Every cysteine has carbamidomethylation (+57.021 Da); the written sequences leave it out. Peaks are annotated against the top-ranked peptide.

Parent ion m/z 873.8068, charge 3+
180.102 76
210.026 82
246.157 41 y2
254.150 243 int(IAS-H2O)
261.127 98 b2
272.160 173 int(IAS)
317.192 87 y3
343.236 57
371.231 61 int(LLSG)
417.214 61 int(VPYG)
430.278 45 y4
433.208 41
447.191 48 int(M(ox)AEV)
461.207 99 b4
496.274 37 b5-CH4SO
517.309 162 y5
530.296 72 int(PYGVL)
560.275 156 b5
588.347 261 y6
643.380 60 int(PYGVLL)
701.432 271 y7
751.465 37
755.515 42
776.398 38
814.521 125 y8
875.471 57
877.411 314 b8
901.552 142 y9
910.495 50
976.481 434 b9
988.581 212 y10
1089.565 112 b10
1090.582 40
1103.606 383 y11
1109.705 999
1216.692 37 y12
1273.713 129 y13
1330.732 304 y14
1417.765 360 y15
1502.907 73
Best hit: LM(ox)AEVPYGVLLSGGLDSSLIASIAAR (confidence 0.99)
PTMs: oxidation on M2
Chemical formula: C116H195N29O37S
Cleavages seen: 20 of 25
Protein match: Asparagine synthetase [glutamine-hydrolyzing] 1 (ASN1, P49089)
Species: Saccharomyces cerevisiae
Measured neutral mass: 2618.399 Da
Order not shown by the fragments: L1-M2, A3-E4, P6-G8, A25-R26

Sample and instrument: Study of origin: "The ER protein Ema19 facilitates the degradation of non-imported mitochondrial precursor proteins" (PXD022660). Species listed for the study: Chlamydomonas reinhardtii and Saccharomyces cerevisiae. The sample: material: cell lysate; medium: full medium with 2% glucose; extract: GFP-Trap co-immunoprecipitation, on-bead tryptic digest. Cleaved with trypsin. Data were collected on Q Exactive HF. Note that fragments of known charge are reported as if singly charged.